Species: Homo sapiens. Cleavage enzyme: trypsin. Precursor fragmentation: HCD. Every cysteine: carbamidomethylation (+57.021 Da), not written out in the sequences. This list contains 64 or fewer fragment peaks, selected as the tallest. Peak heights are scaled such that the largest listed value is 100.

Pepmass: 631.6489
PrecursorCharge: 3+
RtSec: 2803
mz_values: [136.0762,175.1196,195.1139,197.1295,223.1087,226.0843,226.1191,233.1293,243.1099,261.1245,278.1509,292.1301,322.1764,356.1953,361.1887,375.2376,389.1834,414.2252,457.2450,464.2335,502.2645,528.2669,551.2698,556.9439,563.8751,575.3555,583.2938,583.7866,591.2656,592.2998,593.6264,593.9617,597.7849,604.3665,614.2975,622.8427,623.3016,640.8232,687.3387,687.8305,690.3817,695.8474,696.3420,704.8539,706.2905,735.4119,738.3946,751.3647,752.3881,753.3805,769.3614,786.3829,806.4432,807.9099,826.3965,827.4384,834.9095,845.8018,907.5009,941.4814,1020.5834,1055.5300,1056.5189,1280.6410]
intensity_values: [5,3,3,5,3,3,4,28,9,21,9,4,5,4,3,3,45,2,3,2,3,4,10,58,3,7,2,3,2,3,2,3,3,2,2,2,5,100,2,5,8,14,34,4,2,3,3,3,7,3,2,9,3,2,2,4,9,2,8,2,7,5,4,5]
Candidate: (pyro)-QIPYQPQNNHDSLLSR, 99%
Modifications: cyclisation to pyroglutamate on the N-terminus
Formula: C82H125N25O27
Precursor mass error: +3.8 ppm
Intensity explained: 79%
Cleavages seen: 12 of 15
Taxon: Homo sapiens
Neutral mass: 1891.925 Da
Residues whose order the peaks leave open: Q1-I2, S12-L13, L14-S15
Annotated peaks:
y1: 175.1196
y3: 375.2376
y5: 575.3555
y6: 690.3817
y7: 827.4384
y7++: 414.2252
y8: 941.4814
y9: 1055.5300
y9++: 528.2669
y10++: 592.2998
y11: 1280.6410
y11++: 640.8232
y12++: 704.8539
y13++: 786.3829
y14++: 834.9095
y14+++: 556.9439
b3: 322.1764
y10-H2O++: 583.2938
y10-NH3++: 583.7866
y12-H2O++: 695.8474
y12-NH3++: 696.3420
y14-NH3++: 826.3965
a2: 197.1295
int. QP: 226.1191
int. PY-CO: 233.1293
int. QN: 243.1099
int. PY: 261.1245
int. YQ: 292.1301
int. PYQ: 389.1834
int. IPYQ: 502.2645
int. PQNNH: 591.2656
int. PYQPQ: 614.2975
int. PQNNHD: 706.2905
immonium Y: 136.0762